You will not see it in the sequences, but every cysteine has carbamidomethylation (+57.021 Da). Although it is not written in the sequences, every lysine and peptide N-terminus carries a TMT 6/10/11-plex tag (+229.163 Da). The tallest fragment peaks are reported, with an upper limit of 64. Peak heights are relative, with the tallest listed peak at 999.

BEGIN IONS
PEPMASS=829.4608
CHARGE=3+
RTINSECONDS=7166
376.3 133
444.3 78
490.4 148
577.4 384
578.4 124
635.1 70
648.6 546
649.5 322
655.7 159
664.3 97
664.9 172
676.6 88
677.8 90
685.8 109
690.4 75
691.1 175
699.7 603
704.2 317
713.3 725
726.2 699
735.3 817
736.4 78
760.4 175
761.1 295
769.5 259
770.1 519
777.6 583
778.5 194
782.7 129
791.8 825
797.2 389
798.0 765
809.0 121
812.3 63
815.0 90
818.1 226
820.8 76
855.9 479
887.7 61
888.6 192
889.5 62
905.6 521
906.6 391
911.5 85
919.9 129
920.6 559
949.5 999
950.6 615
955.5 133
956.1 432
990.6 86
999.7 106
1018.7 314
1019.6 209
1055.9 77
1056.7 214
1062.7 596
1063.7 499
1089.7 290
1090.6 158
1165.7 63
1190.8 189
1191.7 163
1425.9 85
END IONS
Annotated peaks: y1 +K at 376.3, y2 +N at 490.4, y3 +S at 577.4, y4 +A at 648.6, y5 +E at 777.6, y6 +Q at 905.6, y7 +I at 1018.7, y8 +A at 1089.7, y9 +T at 1190.8, y10 2+ +H at 664.3, y11 2+ +P at 713.3, y12 2+ +L at 769.5, b2 +TI at 444.3, b6 at 949.5, b7 +L at 1062.7, b10 2+ +PHT at 699.7, b11 2+ +A at 735.3, b12 2+ +I at 791.8, b13 2+ +Q at 855.9, b14 2+ +E at 919.9, b15 2+ +A at 955.5, b17 2+ +SN at 1055.9, y6-H2O at 887.7, y6-NH3 at 888.6, y13-H2O 2+ at 818.1, b10-H2O 2+ at 690.4, b11-H2O 2+ at 726.2, b12-H2O 2+ at 782.7, y5-NH3 or y12-H2O 2+ at 760.4, y3 iso1 at 578.4, y5 iso1 at 778.5, y6-NH3 iso1 at 889.5, b6 iso1 at 950.6, y7 iso1 at 1019.6, b7 iso1 at 1063.7, y8 iso1 at 1090.6, y9 iso1 at 1191.7
Best candidate: TIYQVDLPHTAIQEASNK (confident, 99%)
Formula: C105[13C]8H182N26[15N]2O34
Calculated monoisotopic mass: 2485.3582 Da
Mass error: +0.9 ppm
Backbone bonds with an ion: 13 of 17
Protein match: Pleckstrin homology domain-containing family M member 2 (PLEKHM2, Q8IWE5)
Residues: 971-988
Taxon: Homo sapiens
Observed mass: 2485.361 Da

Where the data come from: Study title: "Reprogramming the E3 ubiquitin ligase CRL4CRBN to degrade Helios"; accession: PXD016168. Species sampled: Homo sapiens. Protease: trypsin. The instrument in this experiment was Orbitrap Fusion Lumos; ions were fragmented by CID. MS2 resolution: low (0.5 m/z tolerance).